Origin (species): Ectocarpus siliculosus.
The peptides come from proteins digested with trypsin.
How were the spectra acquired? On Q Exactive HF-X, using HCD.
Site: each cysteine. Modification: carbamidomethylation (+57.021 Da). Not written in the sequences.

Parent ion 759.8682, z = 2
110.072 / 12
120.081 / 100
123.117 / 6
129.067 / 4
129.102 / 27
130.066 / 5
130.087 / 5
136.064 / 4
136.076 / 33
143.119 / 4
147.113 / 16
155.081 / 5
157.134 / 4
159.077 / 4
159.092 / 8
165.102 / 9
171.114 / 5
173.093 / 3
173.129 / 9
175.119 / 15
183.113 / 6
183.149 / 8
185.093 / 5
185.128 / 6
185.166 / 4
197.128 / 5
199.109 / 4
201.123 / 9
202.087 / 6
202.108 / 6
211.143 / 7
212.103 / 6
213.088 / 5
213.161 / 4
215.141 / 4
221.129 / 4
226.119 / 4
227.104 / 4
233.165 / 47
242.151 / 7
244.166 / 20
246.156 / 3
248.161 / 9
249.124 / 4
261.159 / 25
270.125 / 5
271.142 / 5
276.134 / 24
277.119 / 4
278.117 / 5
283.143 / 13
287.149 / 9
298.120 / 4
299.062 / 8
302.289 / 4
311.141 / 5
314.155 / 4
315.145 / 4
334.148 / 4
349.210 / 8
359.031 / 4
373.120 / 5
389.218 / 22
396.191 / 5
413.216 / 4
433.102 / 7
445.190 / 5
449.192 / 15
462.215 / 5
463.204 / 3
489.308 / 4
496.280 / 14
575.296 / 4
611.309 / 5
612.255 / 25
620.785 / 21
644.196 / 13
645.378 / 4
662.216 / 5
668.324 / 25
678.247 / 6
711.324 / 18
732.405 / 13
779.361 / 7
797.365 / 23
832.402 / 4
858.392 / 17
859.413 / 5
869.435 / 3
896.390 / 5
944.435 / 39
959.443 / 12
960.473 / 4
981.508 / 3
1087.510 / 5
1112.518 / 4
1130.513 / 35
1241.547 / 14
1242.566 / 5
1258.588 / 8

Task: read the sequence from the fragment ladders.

The precursor sits at m/z 759.8682 with charge 2+, so the neutral mass is 1517.722 Da.

From a start of water plus a proton (19.018), the y ions read from the C-terminal end:
y1 147.113: +128.095 = K
y2 248.161: +101.048 = T
y3 349.210: +101.049 = T
y4 496.280: +147.070 = F
y5 611.309: +115.029 = D
y6 668.324: +57.015 = G
y7 797.365: +129.041 = E
y8 944.435: +147.070 = F
y9 1130.513: +186.078 = W
y10 1258.588: +128.075 = Q
Between the last y ion and the whole peptide (MH+): 260.14 = a gap that may be F + L/I (this step gives no order)

Here is the b series, read from the N-terminus and starting from a proton (1.007):
b2 261.159: +260.152 = a gap that may be F + L/I (this step gives no order)
b3 389.218: +128.059 = Q
b4 575.296: +186.078 = W

Together the steps give (260.152 Da)QWFEGDFTTK, with each open stretch written as its mass.

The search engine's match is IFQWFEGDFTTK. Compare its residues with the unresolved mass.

The gap of 260.152 is IF, calculated 260.152.
The whole peptide comes to 1517.719 Da, against 1517.722 measured.

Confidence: 0.99
Matched peaks: 120.081 [imm F]; 129.102 [y1-H2O]; 130.087 [y1-NH3]; 147.113 [y1]; 159.092 [imm W]; 221.129 [internal FT-CO]; 233.165 [a2]; 248.161 [y2]; 249.124 [internal FT]; 261.159 [b2]; 276.134 [internal FQ]; 277.119 [internal FE]; 287.149 [internal QW-CO]; 315.145 [internal QW]; 349.210 [y3]; 389.218 [b3]; 462.215 [internal FQW]; 496.280 [y4]; 575.296 [b4]; 611.309 [y5]; 620.785 [y10-H2O++]; 668.324 [y6]; 779.361 [y7-H2O]; 797.365 [y7]; 944.435 [y8]; 1112.518 [y9-H2O]; 1130.513 [y9]; 1241.547 [y10-NH3]; 1258.588 [y10]